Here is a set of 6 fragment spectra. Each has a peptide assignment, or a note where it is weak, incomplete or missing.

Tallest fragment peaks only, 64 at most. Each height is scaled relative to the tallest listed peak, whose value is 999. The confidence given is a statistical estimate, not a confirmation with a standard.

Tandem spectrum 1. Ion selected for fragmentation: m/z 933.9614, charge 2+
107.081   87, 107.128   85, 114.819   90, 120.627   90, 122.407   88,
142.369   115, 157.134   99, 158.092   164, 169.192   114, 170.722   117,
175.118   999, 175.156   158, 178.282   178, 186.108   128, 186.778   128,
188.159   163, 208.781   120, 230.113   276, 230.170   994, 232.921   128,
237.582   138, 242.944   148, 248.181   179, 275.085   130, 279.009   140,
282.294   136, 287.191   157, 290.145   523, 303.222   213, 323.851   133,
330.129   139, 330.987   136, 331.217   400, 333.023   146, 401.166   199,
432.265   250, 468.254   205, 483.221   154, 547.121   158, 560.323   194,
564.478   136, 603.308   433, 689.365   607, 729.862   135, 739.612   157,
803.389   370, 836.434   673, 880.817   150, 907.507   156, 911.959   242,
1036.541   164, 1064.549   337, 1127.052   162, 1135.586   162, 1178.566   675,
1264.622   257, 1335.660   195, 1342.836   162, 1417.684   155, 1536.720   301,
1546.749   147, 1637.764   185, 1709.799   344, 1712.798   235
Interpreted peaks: 175.118 [y1 +R] | 290.145 [y2 +D] | 603.308 [y5 +AIE] | 803.389 [y7 +AE] | 1178.566 [y10 +FVE] | 1536.720 [y13 +TQE] | 331.217 [b1 +[TMT6plex]-T] | 432.265 [b2 +T] | 560.323 [b3 +Q] | 689.365 [b4 +E] | 836.434 [b5 +F] | 1064.549 [b7 +VE] | 1135.586 [b8 +A] | 1264.622 [b9 +E] | 1335.660 [b10 +A] | 158.092 [y1-NH3] | 303.222 [a1] | 230.113 [internal TQ] | 330.129 [internal EAE] | 401.166 [internal EAEA] | 230.170 [tag ion]
Peptide: [TMT6plex]-TTQEFVEAEAIEDR (prob. 0.90)
Formula: C77[13C]4H128N19[15N]O30
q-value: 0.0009
Source protein: SAFB-like transcription modulator (Sltm, Q8CH25)
Taxon: Mus musculus
Precursor neutral mass: 1865.908 Da
Order not fixed by the main ion series: V6-E7, I11-E12

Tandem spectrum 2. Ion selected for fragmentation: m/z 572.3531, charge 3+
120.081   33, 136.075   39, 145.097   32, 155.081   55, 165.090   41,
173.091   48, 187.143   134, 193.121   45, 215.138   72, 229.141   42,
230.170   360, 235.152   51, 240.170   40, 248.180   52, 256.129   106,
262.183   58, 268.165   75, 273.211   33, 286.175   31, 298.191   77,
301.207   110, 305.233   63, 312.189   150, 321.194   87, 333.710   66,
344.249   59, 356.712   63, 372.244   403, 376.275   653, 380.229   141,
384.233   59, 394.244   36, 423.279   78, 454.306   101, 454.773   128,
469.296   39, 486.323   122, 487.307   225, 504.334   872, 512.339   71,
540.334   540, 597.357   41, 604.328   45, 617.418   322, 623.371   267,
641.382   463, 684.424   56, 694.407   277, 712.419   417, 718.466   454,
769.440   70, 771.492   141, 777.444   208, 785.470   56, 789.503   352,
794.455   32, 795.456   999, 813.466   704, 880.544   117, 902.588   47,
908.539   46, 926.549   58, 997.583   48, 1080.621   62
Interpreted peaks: 376.275 [y1 +K[TMT6plex]] | 504.334 [y2 +Q] | 617.418 [y3 +L] | 718.466 [y4 +T] | 789.503 [y5 +A] | 902.588 [y6 +I] | 301.207 [b1 +[TMT6plex]-A] | 372.244 [b2 +A] | 469.296 [b3 +P] | 540.334 [b4 +A] | 641.382 [b5 +T] | 712.419 [b6 +A] | 813.466 [b7 +T] | 926.549 [b8 +I] | 997.583 [b9 +A] | 486.323 [y2-H2O] | 487.307 [y2-NH3] | 771.492 [y5-H2O] | 623.371 [b5-H2O] | 694.407 [b6-H2O] | 795.456 [b7-H2O] | 908.539 [b8-H2O] | 1080.621 [b10-H2O] | 273.211 [a1] | 344.249 [a2] | 512.339 [a4] | 684.424 [a6] | 785.470 [a7] | 145.097 [internal AT-CO] | 155.081 [internal AT-H2O] | 173.091 [internal AT] | 187.143 [internal TI-CO] | 215.138 [internal TI] | 268.165 [internal ATI-H2O] | 286.175 [internal ATI] | 230.170 [tag ion]
Peptide: [TMT6plex]-AAPATATIATLQK[TMT6plex] (prob. 0.99)
Formula: C71[13C]8H137N17[15N]2O22
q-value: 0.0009
Source protein: RNA-binding protein 47 (Rbm47, Q91WT8)
Taxon: Mus musculus
Precursor neutral mass: 1714.037 Da
Specificity: one end was not made by the enzyme
Order not fixed by the main ion series: none

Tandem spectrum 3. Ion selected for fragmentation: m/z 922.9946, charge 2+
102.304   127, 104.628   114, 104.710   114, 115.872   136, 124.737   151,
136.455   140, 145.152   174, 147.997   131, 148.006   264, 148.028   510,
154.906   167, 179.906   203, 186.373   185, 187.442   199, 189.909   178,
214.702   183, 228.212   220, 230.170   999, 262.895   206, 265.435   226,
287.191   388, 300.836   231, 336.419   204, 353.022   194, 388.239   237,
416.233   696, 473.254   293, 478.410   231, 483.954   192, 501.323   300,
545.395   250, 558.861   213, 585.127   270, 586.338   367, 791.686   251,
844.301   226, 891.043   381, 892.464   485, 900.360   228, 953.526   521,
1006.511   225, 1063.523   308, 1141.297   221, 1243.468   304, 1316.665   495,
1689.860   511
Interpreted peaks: 892.464 [y10] | 1006.511 [y11 +N] | 1063.523 [y12 +G] | 1316.665 [y15 +GPV] | 287.191 [b1 +[TMT6plex]-G] | 416.233 [b2 +E] | 586.338 [b4 +LG] | 953.526 [b8] | 388.239 [a2] | 501.323 [a3] | 230.170 [tag ion]
Peptide: [TMT6plex]-GELGPVGNP[Oxidation]GPAGPAGPR (prob. 0.35)
Precursor neutral mass: 1843.975 Da

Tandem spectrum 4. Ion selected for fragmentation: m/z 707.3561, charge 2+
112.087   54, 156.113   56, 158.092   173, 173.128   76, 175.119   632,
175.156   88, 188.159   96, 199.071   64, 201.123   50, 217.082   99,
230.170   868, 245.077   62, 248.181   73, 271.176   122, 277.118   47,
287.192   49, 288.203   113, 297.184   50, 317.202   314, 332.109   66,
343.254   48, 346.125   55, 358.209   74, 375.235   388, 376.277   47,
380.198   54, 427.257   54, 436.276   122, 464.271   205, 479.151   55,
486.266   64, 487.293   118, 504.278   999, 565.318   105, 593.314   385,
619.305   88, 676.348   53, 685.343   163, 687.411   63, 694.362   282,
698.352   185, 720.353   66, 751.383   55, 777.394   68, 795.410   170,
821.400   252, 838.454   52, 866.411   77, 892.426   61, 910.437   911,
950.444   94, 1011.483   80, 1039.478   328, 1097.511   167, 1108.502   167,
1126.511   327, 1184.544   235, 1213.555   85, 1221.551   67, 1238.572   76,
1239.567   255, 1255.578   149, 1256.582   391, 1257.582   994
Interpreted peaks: 175.119 [y1 +R] | 288.203 [y2 +L] | 375.235 [y3 +S] | 504.278 [y4 +E] | 619.305 [y5 +D] | 720.353 [y6 +T] | 821.400 [y7 +T] | 950.444 [y8 +E] | 1097.511 [y9 +F] | 317.202 [b1 +[TMT6plex]-S] | 464.271 [b2 +F] | 593.314 [b3 +E] | 694.362 [b4 +T] | 795.410 [b5 +T] | 910.437 [b6 +D] | 1039.478 [b7 +E] | 1126.511 [b8 +S] | 158.092 [y1-NH3] | 271.176 [y2-NH3] | 358.209 [y3-NH3] | 486.266 [y4-H2O] | 676.348 [b4-H2O] | 777.394 [b5-H2O] | 892.426 [b6-H2O] | 1108.502 [b8-H2O] | 436.276 [a2] | 565.318 [a3] | 1011.483 [a7] | 698.352 [precursor-H2O^2+] | 173.128 [internal SL-CO] | 199.071 [internal TD-H2O] | 201.123 [internal SL] | 217.082 [internal TD] | 245.077 [internal DE] | 277.118 [internal FE] | 332.109 [internal DES] | 346.125 [internal TDE] | 112.087 [imm R-NH3] | 230.170 [tag ion]
Peptide: [TMT6plex]-SFETTDESLR (prob. 0.99)
Formula: C57[13C]4H97N14[15N]O23
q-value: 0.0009
Source protein: Heterogeneous nuclear ribonucleoprotein A1 (Hnrnpa1, P49312)
Taxon: Mus musculus
Precursor neutral mass: 1412.698 Da
Specificity: one end was not made by the enzyme
Order not fixed by the main ion series: none

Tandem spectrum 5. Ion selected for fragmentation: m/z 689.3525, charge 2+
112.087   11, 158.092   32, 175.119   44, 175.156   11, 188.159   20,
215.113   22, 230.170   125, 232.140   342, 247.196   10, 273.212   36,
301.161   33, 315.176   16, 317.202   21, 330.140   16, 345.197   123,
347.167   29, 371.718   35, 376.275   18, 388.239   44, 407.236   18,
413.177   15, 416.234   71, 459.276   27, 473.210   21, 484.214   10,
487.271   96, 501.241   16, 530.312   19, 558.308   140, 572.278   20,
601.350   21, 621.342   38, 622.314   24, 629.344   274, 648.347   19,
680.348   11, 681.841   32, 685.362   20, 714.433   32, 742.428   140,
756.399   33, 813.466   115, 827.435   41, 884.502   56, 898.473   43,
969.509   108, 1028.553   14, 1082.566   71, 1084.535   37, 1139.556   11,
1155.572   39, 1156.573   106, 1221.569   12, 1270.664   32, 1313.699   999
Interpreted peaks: 175.119 [y1 +R] | 232.140 [y2 +G] | 347.167 [y3 +N[Deamidated]] | 345.197 [b1 +[TMT6plex]-D] | 416.234 [b2 +A] | 487.271 [b3 +A] | 558.308 [b4 +A] | 629.344 [b5 +A] | 742.428 [b6 +L] | 813.466 [b7 +A] | 884.502 [b8 +A] | 158.092 [y1-NH3] | 215.113 [y2-NH3] | 330.140 [y3-NH3] | 501.241 [y5-CH4SO] | 572.278 [y6-CH4SO] | 685.362 [y7-CH4SO] | 756.399 [y8-CH4SO] | 827.435 [y9-CH4SO] | 898.473 [y10-CH4SO] | 969.509 [y11-CH4SO] | 1082.566 [b10-CH4SO] | 317.202 [a1] | 388.239 [a2] | 459.276 [a3] | 530.312 [a4] | 601.350 [a5] | 714.433 [a6] | 680.348 [precursor-H2O^2+] | 112.087 [imm R-NH3] | 230.170 [tag ion]
Peptide: [TMT6plex]-DAAAALAAM[Oxidation]N[Deamidated]GR (prob. 0.99)
Formula: C53[13C]4H97N16[15N]O20S
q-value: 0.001
Source protein: Nucleolysin TIAR (Tial1, P70318)
Taxon: Mus musculus
Precursor neutral mass: 1376.690 Da
Order not fixed by the main ion series: none

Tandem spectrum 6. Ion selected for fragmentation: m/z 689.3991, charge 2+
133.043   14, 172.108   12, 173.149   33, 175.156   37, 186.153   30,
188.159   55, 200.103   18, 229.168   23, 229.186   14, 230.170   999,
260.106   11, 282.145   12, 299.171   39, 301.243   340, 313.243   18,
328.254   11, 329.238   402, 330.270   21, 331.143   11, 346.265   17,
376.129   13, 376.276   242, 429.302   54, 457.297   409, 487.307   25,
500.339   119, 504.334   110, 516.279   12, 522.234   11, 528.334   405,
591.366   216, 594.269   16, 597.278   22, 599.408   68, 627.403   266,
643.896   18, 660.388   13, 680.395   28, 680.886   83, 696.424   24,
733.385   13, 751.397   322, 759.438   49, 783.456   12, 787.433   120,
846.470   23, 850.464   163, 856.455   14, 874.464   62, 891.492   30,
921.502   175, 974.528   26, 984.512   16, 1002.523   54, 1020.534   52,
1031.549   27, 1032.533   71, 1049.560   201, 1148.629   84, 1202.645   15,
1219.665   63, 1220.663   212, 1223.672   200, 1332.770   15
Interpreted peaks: 376.276 [y1 +K[TMT6plex]] | 504.334 [y2 +Q] | 591.366 [y3 +S] | 751.397 [y4 +C[Carbamidomethyl]] | 850.464 [y5 +V] | 921.502 [y6 +A] | 1049.560 [y7 +Q] | 329.238 [b1 +[TMT6plex]-V] | 457.297 [b2 +Q] | 528.334 [b3 +A] | 627.403 [b4 +V] | 787.433 [b5 +C[Carbamidomethyl]] | 874.464 [b6 +S] | 1002.523 [b7 +Q] | 487.307 [y2-NH3] | 733.385 [y4-H2O] | 1031.549 [y7-H2O] | 1032.533 [y7-NH3] | 516.279 [y7-H2O^2+] | 856.455 [b6-H2O] | 984.512 [b7-H2O] | 301.243 [a1] | 429.302 [a2] | 500.339 [a3] | 599.408 [a4] | 759.438 [a5] | 846.470 [a6] | 974.528 [a7] | 680.395 [precursor-H2O^2+] | 680.886 [precursor-NH3^2+] | 172.108 [internal QA-CO] | 200.103 [internal QA] | 260.106 [internal VC[Carbamidomethyl]] | 299.171 [internal QAV] | 331.143 [internal AVC[Carbamidomethyl]] | 376.129 [internal C[Carbamidomethyl]SQ] | 133.043 [imm C(cam)] | 230.170 [tag ion]
Peptide: [TMT6plex]-VQAVC[Carbamidomethyl]SQK[TMT6plex] (prob. 0.99)
Formula: C53[13C]8H106N14[15N]2O17S
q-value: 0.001
Source protein: Ribonuclease pancreatic (RNASE1, P61823)
Taxon: Bos taurus
Precursor neutral mass: 1376.784 Da
Specificity: one end was not made by the enzyme
Order not fixed by the main ion series: none

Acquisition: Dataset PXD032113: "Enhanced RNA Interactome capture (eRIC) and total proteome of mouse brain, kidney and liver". Derived from Mus musculus. Digestion of the proteins employed trypsin. The instrument in this experiment was Orbitrap Fusion Lumos.